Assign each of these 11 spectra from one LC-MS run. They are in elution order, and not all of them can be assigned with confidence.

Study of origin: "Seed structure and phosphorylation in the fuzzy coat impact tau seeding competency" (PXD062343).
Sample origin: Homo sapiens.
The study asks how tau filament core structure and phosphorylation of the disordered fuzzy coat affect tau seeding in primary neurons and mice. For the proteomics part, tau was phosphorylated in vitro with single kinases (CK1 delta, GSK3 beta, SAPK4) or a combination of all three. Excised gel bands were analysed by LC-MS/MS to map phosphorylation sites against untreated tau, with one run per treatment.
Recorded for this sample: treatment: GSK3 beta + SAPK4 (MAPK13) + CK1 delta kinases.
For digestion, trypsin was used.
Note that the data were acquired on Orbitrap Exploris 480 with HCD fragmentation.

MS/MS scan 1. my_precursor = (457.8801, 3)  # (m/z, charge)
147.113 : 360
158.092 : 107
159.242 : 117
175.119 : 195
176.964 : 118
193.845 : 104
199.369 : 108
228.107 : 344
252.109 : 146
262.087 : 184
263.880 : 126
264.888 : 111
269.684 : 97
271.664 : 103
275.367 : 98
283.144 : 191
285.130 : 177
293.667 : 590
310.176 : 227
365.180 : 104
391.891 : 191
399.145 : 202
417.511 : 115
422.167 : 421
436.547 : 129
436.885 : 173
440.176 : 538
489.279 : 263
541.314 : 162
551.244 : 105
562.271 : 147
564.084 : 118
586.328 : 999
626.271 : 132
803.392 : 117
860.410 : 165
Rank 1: HNM(+15.99)LGGC(+57.02)PK(+57.02)ER, probability 0.40; alternatively HNM(+15.99)LGGC(+57.02)PKE(+57.02)R, probability 0.30
The fragments leave the site open.
Neutral mass: 1370.618 Da
Ions assigned (first sequence):
mz,ion
158.092,y1-NH3
175.119,y1
252.109,b2
262.087,internal NM(+15.99)
285.130,b5++
293.667,y4++
399.145,b3
436.547,p-CH4SO+++
436.885,p-CH4SO+++ M+1
489.279,y3
551.244,b5-H2O
562.271,b6-CH4SO
586.328,y4
626.271,b6
803.392,y6
860.410,y7

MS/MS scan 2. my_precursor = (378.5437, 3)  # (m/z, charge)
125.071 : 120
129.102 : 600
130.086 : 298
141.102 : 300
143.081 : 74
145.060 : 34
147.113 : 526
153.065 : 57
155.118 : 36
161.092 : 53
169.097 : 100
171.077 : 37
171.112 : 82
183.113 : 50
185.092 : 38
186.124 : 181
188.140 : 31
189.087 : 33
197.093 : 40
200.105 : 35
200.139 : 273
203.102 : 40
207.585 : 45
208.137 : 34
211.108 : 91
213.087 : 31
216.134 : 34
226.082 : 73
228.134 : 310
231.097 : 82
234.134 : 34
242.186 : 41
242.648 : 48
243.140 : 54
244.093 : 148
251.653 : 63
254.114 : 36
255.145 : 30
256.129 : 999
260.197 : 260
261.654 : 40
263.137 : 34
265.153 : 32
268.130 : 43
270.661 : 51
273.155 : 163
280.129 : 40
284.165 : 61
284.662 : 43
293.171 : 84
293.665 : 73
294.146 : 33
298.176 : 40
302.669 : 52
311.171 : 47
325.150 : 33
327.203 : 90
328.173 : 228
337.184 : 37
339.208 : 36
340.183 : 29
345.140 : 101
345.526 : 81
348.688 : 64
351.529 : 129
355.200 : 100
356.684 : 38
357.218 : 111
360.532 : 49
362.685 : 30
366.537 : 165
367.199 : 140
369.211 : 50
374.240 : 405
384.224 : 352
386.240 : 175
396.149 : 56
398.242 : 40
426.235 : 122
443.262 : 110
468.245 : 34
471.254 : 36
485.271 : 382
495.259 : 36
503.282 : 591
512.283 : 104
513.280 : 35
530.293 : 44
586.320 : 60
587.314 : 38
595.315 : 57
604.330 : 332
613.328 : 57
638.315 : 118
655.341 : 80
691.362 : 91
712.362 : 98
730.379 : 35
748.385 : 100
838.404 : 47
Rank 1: (+57.02)-SKIGSTENLK, probability 0.70; alternatively SK(+57.02)IGSTENLK, probability 0.20
The fragments leave the site open.
Neutral mass: 1132.609 Da
Ions assigned (first sequence):
mz,ion
129.102,y1-H2O
130.086,y1-NH3
145.060,b1
147.113,y1
161.092,internal ST-CO
171.077,internal ST-H2O
171.112,internal IG
189.087,internal ST
200.139,internal NL-CO
203.102,internal TE-CO
213.087,internal TE-H2O
226.082,internal EN-H2O
228.134,internal NL
231.097,internal TE
242.186,y2-H2O
243.140,y4-H2O++
244.093,internal EN
255.145,b2-H2O
256.129,b2-NH3
260.197,y2
273.155,b2
293.665,y5-H2O++
302.669,y5++
345.140,internal TEN
369.211,b3-NH3
374.240,y3
386.240,b3
426.235,b4-NH3
443.262,b4
485.271,y4-H2O
503.282,y4
512.283,b5-H2O
530.293,b5
586.320,y5-H2O
604.330,y5
613.328,b6-H2O
691.362,y6
730.379,y7-H2O
748.385,y7

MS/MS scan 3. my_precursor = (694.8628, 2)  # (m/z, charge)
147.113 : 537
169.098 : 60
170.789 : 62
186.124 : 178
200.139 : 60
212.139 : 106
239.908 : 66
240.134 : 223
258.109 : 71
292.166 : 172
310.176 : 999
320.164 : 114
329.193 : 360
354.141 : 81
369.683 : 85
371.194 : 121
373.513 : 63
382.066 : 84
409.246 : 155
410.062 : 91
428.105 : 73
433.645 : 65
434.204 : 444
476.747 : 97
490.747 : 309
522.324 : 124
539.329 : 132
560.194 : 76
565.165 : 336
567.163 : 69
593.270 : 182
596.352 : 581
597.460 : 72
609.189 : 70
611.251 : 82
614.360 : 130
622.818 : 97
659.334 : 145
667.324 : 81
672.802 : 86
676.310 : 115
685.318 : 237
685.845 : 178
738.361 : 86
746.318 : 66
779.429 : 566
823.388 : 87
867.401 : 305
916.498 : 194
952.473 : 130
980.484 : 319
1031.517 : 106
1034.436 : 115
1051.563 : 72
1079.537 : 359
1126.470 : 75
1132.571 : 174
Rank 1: AK(+57.02)TDHGAEIVYK, probability 0.45; alternatively (+57.02)-AKTDHGAEIVYK, probability 0.25
The fragments leave the site open.
Neutral mass: 1387.711 Da
Ions assigned (first sequence):
mz,ion
147.113,y1
240.134,b2-NH3
258.109,internal GAE
292.166,y2-H2O
310.176,y2
354.141,internal TDH
369.683,b7++
371.194,internal GAEI
409.246,y3
434.204,b8++
490.747,b9++
522.324,y4
593.270,b5-NH3
659.334,y11++
667.324,b6
685.845,p-H2O++
738.361,b7
779.429,y7
867.401,b8
916.498,y8
980.484,b9
1031.517,y9
1051.563,a10
1079.537,b10
1132.571,y10

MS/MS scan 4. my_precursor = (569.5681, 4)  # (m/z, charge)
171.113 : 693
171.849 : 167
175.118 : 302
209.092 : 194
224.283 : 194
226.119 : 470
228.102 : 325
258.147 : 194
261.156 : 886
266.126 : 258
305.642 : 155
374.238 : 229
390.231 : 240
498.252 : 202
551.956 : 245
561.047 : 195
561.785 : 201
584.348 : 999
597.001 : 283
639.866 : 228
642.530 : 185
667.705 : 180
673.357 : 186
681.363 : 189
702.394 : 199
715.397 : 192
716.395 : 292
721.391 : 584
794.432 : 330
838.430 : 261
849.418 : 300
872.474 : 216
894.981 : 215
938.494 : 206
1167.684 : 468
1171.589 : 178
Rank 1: IGSTENLKHQPGGGK(+57.02)VQIINK, probability 0.35
Neutral mass: 2274.243 Da
Ions assigned:
mz,ion
171.113,b2
226.119,internal QP
258.147,b3
261.156,y2
266.126,internal HQ
374.238,y3
584.348,y11++
639.866,y12-NH3++
702.394,y19+++
721.391,y20+++
894.981,b17++
1167.684,y11

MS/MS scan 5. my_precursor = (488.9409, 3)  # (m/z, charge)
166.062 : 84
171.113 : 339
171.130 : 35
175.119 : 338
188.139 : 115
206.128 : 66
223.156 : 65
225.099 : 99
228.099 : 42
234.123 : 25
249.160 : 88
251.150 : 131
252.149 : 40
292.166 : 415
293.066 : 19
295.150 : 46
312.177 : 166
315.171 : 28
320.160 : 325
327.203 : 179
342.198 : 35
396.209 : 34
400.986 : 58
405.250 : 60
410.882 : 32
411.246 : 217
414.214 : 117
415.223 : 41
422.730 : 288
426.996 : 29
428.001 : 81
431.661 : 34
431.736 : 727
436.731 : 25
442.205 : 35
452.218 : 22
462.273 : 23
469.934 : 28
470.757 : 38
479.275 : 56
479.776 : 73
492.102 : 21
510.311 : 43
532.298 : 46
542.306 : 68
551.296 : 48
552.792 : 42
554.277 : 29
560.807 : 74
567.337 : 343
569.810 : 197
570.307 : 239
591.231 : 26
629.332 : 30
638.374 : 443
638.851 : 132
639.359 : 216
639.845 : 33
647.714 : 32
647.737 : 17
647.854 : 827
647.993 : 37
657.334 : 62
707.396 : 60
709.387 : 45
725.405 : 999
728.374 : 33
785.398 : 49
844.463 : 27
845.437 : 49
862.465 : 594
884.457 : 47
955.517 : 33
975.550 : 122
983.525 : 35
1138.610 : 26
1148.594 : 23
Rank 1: GLK(+27.99)YIHSAGVVHR, probability 0.90
Elemental formula: C66H105N21O17
Neutral mass: 1463.801 Da
Order taken from the database: none
Ions assigned:
mz,ion
171.113,b2
175.119,y1
206.128,y3++
223.156,internal IH-CO
225.099,internal HS
251.150,internal IH
292.166,internal K(+27.99)Y-CO
295.150,y2-NH3
312.177,y2
320.160,internal K(+27.99)Y
327.203,b3
411.246,y3
414.214,internal YIH
422.730,y8-H2O++
431.736,y8++
469.934,y12+++
479.275,y9-H2O++
510.311,y4
560.807,y10-H2O++
567.337,y5
569.810,y10++
570.307,internal K(+27.99)YIH
638.374,y6
638.851,y11-H2O++
647.854,y11++
707.396,y7-H2O
725.405,y7
845.437,y8-NH3
862.465,y8
975.550,y9
1138.610,y10

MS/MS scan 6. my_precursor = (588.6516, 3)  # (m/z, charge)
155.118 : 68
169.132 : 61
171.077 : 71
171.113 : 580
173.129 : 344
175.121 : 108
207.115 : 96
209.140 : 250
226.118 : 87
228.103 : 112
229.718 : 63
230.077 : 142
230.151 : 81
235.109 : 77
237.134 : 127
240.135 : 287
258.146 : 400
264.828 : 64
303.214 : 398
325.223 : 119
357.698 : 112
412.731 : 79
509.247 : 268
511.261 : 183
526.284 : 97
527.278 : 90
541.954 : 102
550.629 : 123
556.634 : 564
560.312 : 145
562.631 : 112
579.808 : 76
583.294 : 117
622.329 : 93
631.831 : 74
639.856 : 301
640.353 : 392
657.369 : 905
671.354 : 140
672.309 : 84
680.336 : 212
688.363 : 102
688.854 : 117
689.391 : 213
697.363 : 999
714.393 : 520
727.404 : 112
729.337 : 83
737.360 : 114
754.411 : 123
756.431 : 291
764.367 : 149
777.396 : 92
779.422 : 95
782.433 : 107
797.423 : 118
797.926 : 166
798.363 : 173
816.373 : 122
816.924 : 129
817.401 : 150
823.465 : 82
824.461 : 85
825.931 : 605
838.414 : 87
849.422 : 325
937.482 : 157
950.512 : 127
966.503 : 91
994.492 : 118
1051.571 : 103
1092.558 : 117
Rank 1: IGSLDNITH(+57.02)VPGGGNKK, probability 0.65; alternatively IGSLDNITHVPGGGNK(+57.02)K, probability 0.05
The fragments leave the site open.
Neutral mass: 1762.933 Da
Ions assigned (first sequence):
mz,ion
171.113,b2
230.077,internal DN
230.151,a3
240.135,b3-H2O
258.146,b3
511.261,internal PGGGNK
526.284,y10++
560.312,y6
622.329,b12-H2O++
639.856,y12++
640.353,y7-NH3
657.369,y7
688.363,b14++
688.854,y13-NH3++
697.363,y13++
756.431,y8
797.423,y15++
797.926,y15++ M+1
816.924,y16-H2O++
825.931,y16++
950.512,y9
1051.571,y10

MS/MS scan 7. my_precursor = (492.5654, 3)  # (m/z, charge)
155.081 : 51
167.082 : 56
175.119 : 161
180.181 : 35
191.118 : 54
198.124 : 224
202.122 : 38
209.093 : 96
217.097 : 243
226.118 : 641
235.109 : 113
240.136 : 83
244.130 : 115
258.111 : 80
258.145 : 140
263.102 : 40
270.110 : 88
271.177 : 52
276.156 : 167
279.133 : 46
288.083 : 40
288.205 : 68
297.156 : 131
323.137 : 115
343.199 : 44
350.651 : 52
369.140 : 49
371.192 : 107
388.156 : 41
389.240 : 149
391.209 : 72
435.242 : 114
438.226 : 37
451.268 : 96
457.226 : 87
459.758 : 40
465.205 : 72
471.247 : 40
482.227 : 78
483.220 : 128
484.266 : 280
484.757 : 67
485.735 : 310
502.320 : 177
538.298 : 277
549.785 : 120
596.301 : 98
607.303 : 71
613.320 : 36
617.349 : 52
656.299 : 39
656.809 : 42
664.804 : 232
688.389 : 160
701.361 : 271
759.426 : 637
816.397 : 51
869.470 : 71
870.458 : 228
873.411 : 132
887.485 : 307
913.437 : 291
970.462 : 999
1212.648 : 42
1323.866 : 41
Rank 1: FDDKPD(+57.02)YSYLR, probability 0.70
Neutral mass: 1474.674 Da
Ions assigned:
mz,ion
175.119,y1
235.109,a2
263.102,b2
271.177,y2-NH3
288.205,y2
451.268,y3
485.735,y7++
538.298,y4
549.785,y8++
607.303,y9++
656.299,y10-NH3++
664.804,y10++
701.361,y5
873.411,y6
970.462,y7

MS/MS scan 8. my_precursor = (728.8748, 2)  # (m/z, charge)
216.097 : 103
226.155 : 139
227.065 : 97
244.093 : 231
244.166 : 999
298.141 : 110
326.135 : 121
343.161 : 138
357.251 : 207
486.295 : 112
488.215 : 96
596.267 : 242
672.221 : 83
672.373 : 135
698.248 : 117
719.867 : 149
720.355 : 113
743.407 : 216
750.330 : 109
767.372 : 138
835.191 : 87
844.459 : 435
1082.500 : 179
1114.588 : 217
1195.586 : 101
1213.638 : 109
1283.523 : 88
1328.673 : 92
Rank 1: QDVNK(+27.99)TAWELPK, probability 0.90
Elemental formula: C65H101N17O21
Neutral mass: 1455.735 Da
Order taken from the database: N4-K5, P11-K12
Ions assigned:
mz,ion
216.097,a2
226.155,y2-H2O
227.065,b2-NH3
244.093,b2
244.166,y2
326.135,b3-NH3
343.161,b3
357.251,y3
486.295,y4
488.215,internal TAWE
596.267,b5-NH3
672.373,y5
719.867,p-H2O++
720.355,p-NH3++
743.407,y6
767.372,b7-H2O
844.459,y7
1082.500,b9-H2O
1114.588,y9
1195.586,b10-H2O
1328.673,y11

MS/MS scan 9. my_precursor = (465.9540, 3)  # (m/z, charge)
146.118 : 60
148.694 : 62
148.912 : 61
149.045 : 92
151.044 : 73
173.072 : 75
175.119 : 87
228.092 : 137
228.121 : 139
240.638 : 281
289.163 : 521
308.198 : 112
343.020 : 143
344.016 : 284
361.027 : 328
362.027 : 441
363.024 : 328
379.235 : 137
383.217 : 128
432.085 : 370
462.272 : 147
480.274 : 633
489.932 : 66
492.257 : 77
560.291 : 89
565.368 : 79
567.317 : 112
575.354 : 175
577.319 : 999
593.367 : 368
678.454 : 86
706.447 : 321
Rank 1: PPLATILIPPHAR, probability 0.99
Elemental formula: C66H110N18O15
Neutral mass: 1394.840 Da
Termini: one end was not made by the enzyme
Order taken from the database: P1-L3, H11-A12
Ions assigned:
mz,ion
175.119,y1
240.638,y4++
289.163,y5++
308.198,b3
379.235,b4
383.217,y3
462.272,b5-H2O
480.274,b5
560.291,y5-NH3
565.368,a6
575.354,b6-H2O
577.319,y5
593.367,b6
678.454,a7
706.447,b7

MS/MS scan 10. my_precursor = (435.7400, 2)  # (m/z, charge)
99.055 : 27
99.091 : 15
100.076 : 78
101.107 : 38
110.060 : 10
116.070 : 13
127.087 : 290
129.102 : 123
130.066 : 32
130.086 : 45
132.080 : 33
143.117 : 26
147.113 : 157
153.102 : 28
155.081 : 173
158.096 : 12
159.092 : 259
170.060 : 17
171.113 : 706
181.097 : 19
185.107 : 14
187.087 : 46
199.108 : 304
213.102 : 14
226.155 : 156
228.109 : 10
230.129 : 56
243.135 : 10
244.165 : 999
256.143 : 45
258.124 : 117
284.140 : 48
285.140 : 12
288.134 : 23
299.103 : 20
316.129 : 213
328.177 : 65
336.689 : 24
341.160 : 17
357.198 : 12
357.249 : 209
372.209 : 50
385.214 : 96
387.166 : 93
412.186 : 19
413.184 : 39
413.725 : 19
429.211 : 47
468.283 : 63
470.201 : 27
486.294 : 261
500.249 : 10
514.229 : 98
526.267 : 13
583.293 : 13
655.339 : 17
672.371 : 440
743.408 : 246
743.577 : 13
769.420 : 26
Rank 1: (+26.02)-TAWELPK, probability 0.85
Neutral mass: 869.465 Da
Order taken from the database: none
Ions assigned:
mz,ion
100.076,a1
101.107,imm(K)
129.102,y1-H2O
130.086,y1-NH3
147.113,y1
159.092,imm(W)
171.113,a2
181.097,b2-H2O
199.108,b2
226.155,y2-H2O
230.129,internal AW-CO
243.135,internal EL
244.165,y2
258.124,internal AW
288.134,internal WE-CO
316.129,internal WE
328.177,y5-NH3++
336.689,y5++
357.249,y3
372.209,y6++
387.166,internal AWE
429.211,internal WEL
468.283,y4-H2O
486.294,y4
500.249,internal AWEL
514.229,b4
526.267,internal WELP
655.339,y5-NH3
672.371,y5
743.408,y6

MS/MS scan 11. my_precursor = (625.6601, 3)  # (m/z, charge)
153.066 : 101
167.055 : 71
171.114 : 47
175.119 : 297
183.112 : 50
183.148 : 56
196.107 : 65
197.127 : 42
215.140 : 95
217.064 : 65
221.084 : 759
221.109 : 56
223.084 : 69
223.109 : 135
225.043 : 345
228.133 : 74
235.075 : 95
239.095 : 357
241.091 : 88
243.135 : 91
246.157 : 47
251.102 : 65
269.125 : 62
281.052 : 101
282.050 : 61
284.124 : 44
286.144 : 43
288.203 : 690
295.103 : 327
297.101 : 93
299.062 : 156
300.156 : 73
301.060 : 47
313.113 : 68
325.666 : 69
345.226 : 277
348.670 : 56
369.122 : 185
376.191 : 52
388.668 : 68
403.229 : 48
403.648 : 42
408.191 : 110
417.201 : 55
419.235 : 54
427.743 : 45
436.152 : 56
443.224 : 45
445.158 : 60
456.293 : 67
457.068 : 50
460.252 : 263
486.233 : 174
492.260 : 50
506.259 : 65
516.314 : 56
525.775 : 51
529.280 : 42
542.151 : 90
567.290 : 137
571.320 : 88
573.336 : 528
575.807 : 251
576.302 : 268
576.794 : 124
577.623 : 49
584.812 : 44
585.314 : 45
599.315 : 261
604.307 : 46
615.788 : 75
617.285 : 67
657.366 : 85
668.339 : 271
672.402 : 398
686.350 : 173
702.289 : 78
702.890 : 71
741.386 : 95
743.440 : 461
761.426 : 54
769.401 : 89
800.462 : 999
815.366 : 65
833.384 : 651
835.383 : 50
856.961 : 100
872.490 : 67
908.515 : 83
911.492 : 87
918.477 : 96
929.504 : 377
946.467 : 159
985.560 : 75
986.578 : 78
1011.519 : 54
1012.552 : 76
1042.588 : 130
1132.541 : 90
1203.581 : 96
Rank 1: ERAEISM(+15.99)LEGAVLD(+57.02)IR, probability 0.75
Neutral mass: 1873.958 Da
Ions assigned:
mz,ion
171.114,internal AV
175.119,y1
215.140,internal EI-CO
217.064,internal SM(+15.99)-H2O
228.133,internal GAV
235.075,internal SM(+15.99)
243.135,internal EI
269.125,b2-NH3
288.203,y2
300.156,internal LEG
408.191,b7-H2O++
443.224,y3-NH3
460.252,y3
486.233,b4
571.320,a5
573.336,y4
599.315,b5
668.339,b6-H2O
672.402,y5
686.350,b6
743.440,y6
800.462,y7
815.366,b7-H2O
833.384,b7
911.492,y8-H2O
918.477,a8
929.504,y8
946.467,b8
1042.588,y9
1132.541,b10